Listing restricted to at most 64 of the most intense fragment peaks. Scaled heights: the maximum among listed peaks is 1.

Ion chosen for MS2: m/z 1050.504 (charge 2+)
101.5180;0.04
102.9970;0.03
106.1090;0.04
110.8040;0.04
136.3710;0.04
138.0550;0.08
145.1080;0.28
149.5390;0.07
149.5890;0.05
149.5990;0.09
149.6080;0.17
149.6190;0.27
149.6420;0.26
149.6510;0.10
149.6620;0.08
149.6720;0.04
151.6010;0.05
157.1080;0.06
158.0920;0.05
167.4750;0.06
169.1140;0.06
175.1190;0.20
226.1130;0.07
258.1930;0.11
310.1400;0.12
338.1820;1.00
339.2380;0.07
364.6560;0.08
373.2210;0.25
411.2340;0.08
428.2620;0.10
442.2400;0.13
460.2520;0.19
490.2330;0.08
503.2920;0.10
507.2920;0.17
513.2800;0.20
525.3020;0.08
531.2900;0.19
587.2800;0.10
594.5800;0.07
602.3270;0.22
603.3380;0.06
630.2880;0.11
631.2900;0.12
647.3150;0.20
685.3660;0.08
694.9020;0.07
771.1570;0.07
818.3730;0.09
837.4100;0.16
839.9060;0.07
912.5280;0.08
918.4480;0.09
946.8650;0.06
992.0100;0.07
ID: (+144.10)-IDSAATSTYEVGNPPDYR, secure
Modifications: an iTRAQ 4-plex tag on the N-terminus | Calculated monoisotopic mass: 2098.9929 Da | Share of listed intensity explained: 52% | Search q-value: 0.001 | Observed mass: 2098.993 Da
Ions assigned: 175.1190: y1 +R; 338.1820: y2 +Y; 647.3150: y5 +PPD; 818.3730: y7 +GN; 258.1930: b1 +(+144.10)-I; 373.2210: b2 +D; 460.2520: b3 +S; 531.2900: b4 +A; 602.3270: b5 +A; 157.1080: y1-H2O; 158.0920: y1-NH3; 630.2880: y5-NH3; 442.2400: b3-H2O; 513.2800: b4-H2O; 685.3660: b6-H2O; 503.2920: a4; 310.1400: int(PPD); 145.1080: whole tag

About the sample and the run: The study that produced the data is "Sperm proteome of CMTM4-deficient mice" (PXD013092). Organism of origin: Mus musculus. The peptides result from digestion with trypsin. Tandem mass spectra were obtained on Q Exactive.